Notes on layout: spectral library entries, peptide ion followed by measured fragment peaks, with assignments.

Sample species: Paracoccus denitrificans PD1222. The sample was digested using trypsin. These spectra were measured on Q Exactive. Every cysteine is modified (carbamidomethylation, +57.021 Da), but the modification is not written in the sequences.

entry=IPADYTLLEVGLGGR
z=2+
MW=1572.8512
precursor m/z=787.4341
#mz	Abund	Annotation
110.072	42
115.087	39
120.081	54
126.055	42
129.102	37
133.061	65
136.076	110	immonium Y
141.102	279	internal PA-CO
159.091	33
169.097	408	internal PA
173.093	23
175.119	97	y(1)
183.150	360	a(2)
197.130	30
200.103	46
211.144	396	b(2)
227.065	37
232.140	48	y(2)
243.109	74
244.092	66
261.121	54
282.182	161	b(3)
284.124	1000	internal PAD
289.162	186	y(3)
302.152	35
360.192	41
362.134	40
397.209	310	b(4)
402.248	84	y(4)
419.193	308
442.236	34
447.188	388	internal PADY
459.268	526	y(5)
475.220	39
480.246	49
530.225	254
532.278	153
548.235	181	internal PADYT
558.337	467	y(6)
560.266	69
615.311	35
633.327	95	a(6)
643.311	205	b(6)-H2O
661.320	230	b(6)
669.365	40	y(7)-H2O
687.380	723	y(7)
721.887	109	y(14)-H2O²⁺
730.891	347	y(14)²⁺
746.410	53	a(7)
756.395	52	b(7)-H2O
774.404	155	b(7)
778.431	37	precursor-H2O²⁺
800.463	891	y(8)
903.447	93
913.548	697	y(9)
1002.523	38
1014.595	794	y(10)
1172.615	40	b(11)
1173.625	43	b(11) iso1
1177.662	474	y(11)
1274.671	37	y(12)-H2O
1292.687	475	y(12)
1363.725	612	y(13)
1460.771	173	y(14)
END
Match confidence: 0.99

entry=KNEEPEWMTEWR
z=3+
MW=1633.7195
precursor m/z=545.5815
#mz	Abund	Annotation
120.081	77
129.103	177
130.065	161
130.086	31
132.081	99
147.113	43
158.092	41	y(1)-NH3
159.092	1000	immonium W
170.060	82
175.119	164	y(1)
187.087	111
195.113	28
199.108	51	internal EP-CO
199.181	56
203.102	31	internal TE-CO
226.119	29	b(2)-NH3
227.103	141	internal EP
231.097	29	internal TE
243.145	30	b(2)
244.093	47	internal NE
270.109	28
284.123	38
322.174	83
344.171	88	y(2)-NH3
354.177	31	b(3)-H2O
361.199	433	y(2)
372.188	43	b(3)
373.135	52	internal NEE
374.241	29
384.151	56
395.171	26	internal PEW-H2O
413.183	44	internal PEW
437.191	30
438.198	31
466.193	35
469.242	63
483.223	68	b(4)-H2O
484.203	44	b(4)-NH3
490.241	116	y(3)
497.236	43
501.230	236	b(4)
514.217	26	b(8)-NH3²⁺
547.283	38
573.279	27	y(4)-H2O
574.266	29	y(4)-NH3
591.289	624	y(4)
598.283	54	b(5)
627.308	58
643.342	260
699.329	46	a(6)
704.319	92	y(5)-H2O
710.304	42	b(6)-NH3
722.330	392	y(5)
727.327	350	b(6)
758.342	55
759.330	44
760.341	48
775.386	28
859.409	33
864.422	38
890.395	49	y(6)-H2O
908.411	142	y(6)
913.405	119	b(7)
915.399	26
END
Match confidence: 0.99

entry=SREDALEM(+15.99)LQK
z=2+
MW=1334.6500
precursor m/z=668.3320
#mz	Abund	Annotation
101.072	131	immonium Q
102.056	40	immonium E
104.054	27	immonium M
110.072	43
129.103	451	y(1)-H2O
130.086	231	y(1)-NH3
131.118	39
136.076	98
147.113	435	y(1)
155.082	151
172.109	29
173.092	33
227.114	43	b(2)-NH3
232.141	32
239.151	38
240.135	89
242.150	90
257.162	101	y(2)-H2O
258.145	251	y(2)-NH3
275.171	140	y(2)
276.155	31
277.086	70
318.145	102
353.219	34
359.029	50
360.028	96
388.256	95	y(3)
401.190	33	b(7)²⁺
442.710	30
471.293	93	y(4)-CH4SO
474.705	146	b(8)²⁺
475.265	31
488.211	166	b(4)
520.202	41
535.290	31	y(4)
559.242	83	b(5)
582.788	408
593.813	34
605.332	37
618.324	35
627.822	116
636.334	1000	precursor-CH4SO²⁺
645.369	180
659.825	48	precursor-NH3²⁺
664.332	31	y(5)
672.325	164	b(6)
760.394	159	y(6)-NH3
773.377	42	a(7)
801.374	253	b(7)
847.425	184
848.441	50	y(7)
884.407	142	b(8)-CH4SO
948.404	245	b(8)
997.495	85	b(9)-CH4SO
1010.493	32
1033.501	37	a(9)
1034.500	77
1061.487	126	b(9)
1063.475	31
1067.509	104
1125.536	99
1126.565	32
1164.553	37
1189.542	81	b(10)
END
Match confidence: 0.99

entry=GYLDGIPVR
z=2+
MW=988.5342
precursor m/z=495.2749
#mz	Abund	Annotation
70.066	18	immonium P
86.097	735	immonium L/I
112.087	12	immonium R-NH3
136.076	403	immonium Y
143.118	17
169.134	22	internal PV-CO
173.129	15
175.119	149	y(1)
183.113	25
193.097	1000	a(2)
197.129	30	internal PV
201.124	54	internal LD-CO
221.092	431	b(2)
229.118	64	internal LD
249.160	35
258.146	11
261.160	19
286.140	67	internal LDG
289.155	34
311.208	11
334.175	32	b(3)
353.221	55
354.214	135	y(3)-NH3
371.240	445	y(3)
393.139	11
478.228	15
484.323	34	y(4)
541.346	533	y(5)
638.361	19	y(6)-H2O
639.350	13	y(6)-NH3
656.373	540	y(6)
751.453	22	y(7)-H2O
769.457	296	y(7)
END
Match confidence: 0.99

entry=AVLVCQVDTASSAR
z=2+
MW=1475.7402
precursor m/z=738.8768
#mz	Abund	Annotation
104.931	25
117.103	27
129.103	31
133.044	118	immonium C(cam)
143.118	341	a(2)
156.136	26
171.113	790	b(2)
175.119	53	y(1)
178.065	36
185.165	214	internal VL-CO
213.160	105	internal VL
239.176	181
239.196	26
246.157	35	y(2)
260.106	111	internal VC
284.197	1000	b(3)
289.097	175	internal CQ
333.188	42	y(3)
355.272	104	a(4)
373.189	34	internal LVC
383.267	133	b(4)
388.167	133	internal VCQ
420.220	113	y(4)
491.259	104	y(5)
538.739	32	y(10)-H2O²⁺
539.233	46	y(10)-NH3²⁺
543.286	40
547.746	38	y(10)²⁺
592.308	276	y(6)
593.300	31
707.333	456	y(7)
722.362	91
806.401	399	y(8)
876.416	37
916.450	38	y(9)-H2O
917.420	39
934.460	359	y(9)
935.480	165
1077.458	115	y(10)-NH3
1094.490	852	y(10)
1193.559	375	y(11)
1306.631	89
END
Match confidence: 0.99